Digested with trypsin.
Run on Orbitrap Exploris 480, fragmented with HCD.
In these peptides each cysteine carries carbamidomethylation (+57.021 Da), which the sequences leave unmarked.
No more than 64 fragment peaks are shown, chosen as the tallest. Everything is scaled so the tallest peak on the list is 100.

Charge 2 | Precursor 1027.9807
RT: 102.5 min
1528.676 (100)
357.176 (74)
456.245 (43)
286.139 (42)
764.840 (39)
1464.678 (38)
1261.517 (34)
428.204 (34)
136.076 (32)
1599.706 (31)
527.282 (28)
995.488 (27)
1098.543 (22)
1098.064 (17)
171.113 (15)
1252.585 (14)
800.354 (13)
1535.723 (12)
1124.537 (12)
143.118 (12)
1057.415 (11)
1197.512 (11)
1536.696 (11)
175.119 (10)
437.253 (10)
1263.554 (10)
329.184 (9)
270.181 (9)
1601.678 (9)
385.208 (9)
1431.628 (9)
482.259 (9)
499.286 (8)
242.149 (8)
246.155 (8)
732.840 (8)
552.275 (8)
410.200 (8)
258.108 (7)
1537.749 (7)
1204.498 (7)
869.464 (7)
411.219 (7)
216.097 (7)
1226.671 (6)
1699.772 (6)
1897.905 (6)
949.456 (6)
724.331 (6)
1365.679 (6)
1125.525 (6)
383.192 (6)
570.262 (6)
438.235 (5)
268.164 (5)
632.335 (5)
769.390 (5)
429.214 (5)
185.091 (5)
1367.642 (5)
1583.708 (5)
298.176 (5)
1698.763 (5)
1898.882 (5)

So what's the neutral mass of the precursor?
2053.947 Da, where the mass equals 2 times (m/z − 1.00728).

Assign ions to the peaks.
136.076: Y immonium, 143.118: VA-CO internal, 171.113: VA internal, 175.119: y1, 242.149: AVA internal, 268.164: VAP internal, 270.181: VAV internal, 286.139: b3, 329.184: a4, 357.176: b4, 385.208: DVAV internal, 437.253: y3, 438.235: b5-H2O, 456.245: b5, 499.286: a6, 527.282: b6, 552.275: y4, 724.331: y6, 732.840: y14-CH4SO^2, 764.840: y14^2, 800.354: y15^2, 1057.415: y9, 1197.512: y11-CH4SO, 1204.498: y10, 1261.517: y11, 1431.628: y13, 1464.678: y14-CH4SO, 1528.676: y14, 1599.706: y15, 1698.763: y16, 1699.772: y16 13C

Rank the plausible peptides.
ADVAVAPGIGFGEM(ox)GDDYVR
How sure: high